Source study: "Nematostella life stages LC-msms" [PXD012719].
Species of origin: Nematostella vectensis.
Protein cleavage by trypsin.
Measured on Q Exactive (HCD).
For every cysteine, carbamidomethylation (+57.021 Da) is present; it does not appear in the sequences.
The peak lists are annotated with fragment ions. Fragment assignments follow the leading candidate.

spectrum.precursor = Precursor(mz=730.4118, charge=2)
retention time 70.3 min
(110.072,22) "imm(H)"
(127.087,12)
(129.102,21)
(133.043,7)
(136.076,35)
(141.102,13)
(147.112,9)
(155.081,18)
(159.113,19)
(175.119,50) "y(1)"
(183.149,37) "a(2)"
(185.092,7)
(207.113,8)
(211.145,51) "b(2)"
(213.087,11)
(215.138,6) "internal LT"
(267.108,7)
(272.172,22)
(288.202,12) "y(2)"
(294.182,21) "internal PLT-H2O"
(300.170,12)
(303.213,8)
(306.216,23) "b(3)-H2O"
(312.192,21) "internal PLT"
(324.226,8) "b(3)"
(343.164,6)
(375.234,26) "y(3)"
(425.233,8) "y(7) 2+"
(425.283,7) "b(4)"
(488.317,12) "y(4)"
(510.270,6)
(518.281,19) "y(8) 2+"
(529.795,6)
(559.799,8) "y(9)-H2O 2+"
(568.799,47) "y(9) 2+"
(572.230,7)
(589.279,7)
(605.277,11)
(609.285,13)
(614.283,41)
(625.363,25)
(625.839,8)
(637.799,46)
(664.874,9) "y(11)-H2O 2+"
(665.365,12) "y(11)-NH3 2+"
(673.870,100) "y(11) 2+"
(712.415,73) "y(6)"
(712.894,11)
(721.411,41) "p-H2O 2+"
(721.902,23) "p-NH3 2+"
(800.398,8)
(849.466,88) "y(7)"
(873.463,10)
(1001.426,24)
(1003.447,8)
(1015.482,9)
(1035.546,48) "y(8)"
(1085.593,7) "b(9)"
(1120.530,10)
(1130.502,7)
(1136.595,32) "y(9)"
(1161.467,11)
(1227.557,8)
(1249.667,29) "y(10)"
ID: LPLTWHSHISLR (near certain, 99%)
Modified residues: none
Chemical formula: C68H106N20O16
Calculated monoisotopic mass: 1458.8096 Da
Mass error: -0.4 ppm
Cleavages seen: 10 of 11
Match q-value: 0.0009
Residues whose order the peaks leave open: S7-H8